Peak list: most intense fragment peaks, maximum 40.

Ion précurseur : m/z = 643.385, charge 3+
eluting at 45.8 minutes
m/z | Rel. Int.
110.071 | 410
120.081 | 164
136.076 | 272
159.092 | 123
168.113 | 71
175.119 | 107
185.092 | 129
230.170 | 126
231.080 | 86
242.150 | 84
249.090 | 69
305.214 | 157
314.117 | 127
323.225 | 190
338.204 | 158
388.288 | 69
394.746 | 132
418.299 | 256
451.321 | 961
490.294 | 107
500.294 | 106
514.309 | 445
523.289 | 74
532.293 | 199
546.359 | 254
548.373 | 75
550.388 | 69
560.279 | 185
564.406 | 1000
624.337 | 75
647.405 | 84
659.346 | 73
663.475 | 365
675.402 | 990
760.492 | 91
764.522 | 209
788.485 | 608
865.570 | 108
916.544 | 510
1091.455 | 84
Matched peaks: M(+15.99)T-H2O internal = 231.080, LQ internal = 242.150, M(+15.99)T internal = 249.090, tag ion = 305.214, b1 = 418.299, y1 = 451.321, b2 = 546.359, y2 = 564.406, a3 = 647.405, y3 = 663.475, b3 = 675.402, a4 = 760.492, y4 = 764.522, b4 = 788.485, y5 = 865.570, b5 = 916.544
Assignment: (+304.21)-IQELQM(+15.99)TTVLK(+304.21) 99%
Mods: a TMTpro tag on the N-terminus, oxidation on M6 and a TMTpro tag on K11; Share of listed intensity explained: 62%; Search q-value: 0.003; Source protein: Threonine synthase-like 2 (Thnsl2, Q80W22); Location: 173-183; Species: Mus musculus; Precursor neutral mass: 1927.133 Da

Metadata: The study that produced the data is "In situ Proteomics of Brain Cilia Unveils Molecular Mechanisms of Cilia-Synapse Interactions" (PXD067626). Species of origin: Mus musculus. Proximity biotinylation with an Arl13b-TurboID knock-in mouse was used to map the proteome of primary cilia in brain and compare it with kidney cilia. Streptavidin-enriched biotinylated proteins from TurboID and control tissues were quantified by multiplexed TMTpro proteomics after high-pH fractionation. Sample conditions: extract: streptavidin-enriched biotinylated proteins; fraction: fraction 6. enzyme=trypsin. The peptide ions were fragmented by HCD.